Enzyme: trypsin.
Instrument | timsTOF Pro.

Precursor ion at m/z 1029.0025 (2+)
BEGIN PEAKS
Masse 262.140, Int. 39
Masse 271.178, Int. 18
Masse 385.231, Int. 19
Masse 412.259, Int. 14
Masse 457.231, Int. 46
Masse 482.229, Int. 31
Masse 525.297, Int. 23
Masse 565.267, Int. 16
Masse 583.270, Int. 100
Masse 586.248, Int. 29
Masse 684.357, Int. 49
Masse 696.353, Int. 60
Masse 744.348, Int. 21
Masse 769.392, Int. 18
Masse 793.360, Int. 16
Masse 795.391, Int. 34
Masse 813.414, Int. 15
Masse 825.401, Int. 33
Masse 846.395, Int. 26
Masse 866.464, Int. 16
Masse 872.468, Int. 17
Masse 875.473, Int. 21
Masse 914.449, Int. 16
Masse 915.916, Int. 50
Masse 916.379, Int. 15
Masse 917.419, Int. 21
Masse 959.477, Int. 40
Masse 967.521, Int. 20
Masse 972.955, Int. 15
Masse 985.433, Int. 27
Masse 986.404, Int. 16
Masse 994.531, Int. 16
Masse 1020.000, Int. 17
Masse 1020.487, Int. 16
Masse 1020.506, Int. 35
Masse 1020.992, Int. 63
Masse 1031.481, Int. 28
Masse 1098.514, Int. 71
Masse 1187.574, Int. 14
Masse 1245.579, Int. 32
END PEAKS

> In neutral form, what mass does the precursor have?
Result 2055.990 Da; calc: (m/z − 1.00728) × 2.

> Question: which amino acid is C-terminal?
Lysine, K.

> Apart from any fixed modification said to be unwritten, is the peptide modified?
Yes, namely deamidation on N3 and carbamidomethylation on C10.

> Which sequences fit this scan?
LLN(deam)DLNQFLC(cam)EITGYDK, 95%

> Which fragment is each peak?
{"262.140": "y2", "457.231": "b4", "482.229": "y4", "565.267": "y5-H2O", "583.270": "y5", "684.357": "b6", "696.353": "y6", "744.348": "y12(2+)", "795.391": "b7-NH3", "825.401": "y7", "915.916": "y15(2+)", "959.477": "b8", "985.433": "y8", "1020.000": "p-H2O(2+)", "1020.487": "p-NH3(2+)", "1020.506": "p-H2O(2+)+i", "1098.514": "y9", "1245.579": "y10"}

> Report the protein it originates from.
Glycine cleavage system P protein (JYZ213_LOCUS16577, A0A814HLX1, Adineta steineri), residues 575 to 591 (other genes whose proteins hold it: 5).

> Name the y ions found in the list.
y2, y4, y5, y6, y7, y8, y9, y10, y12 and y15.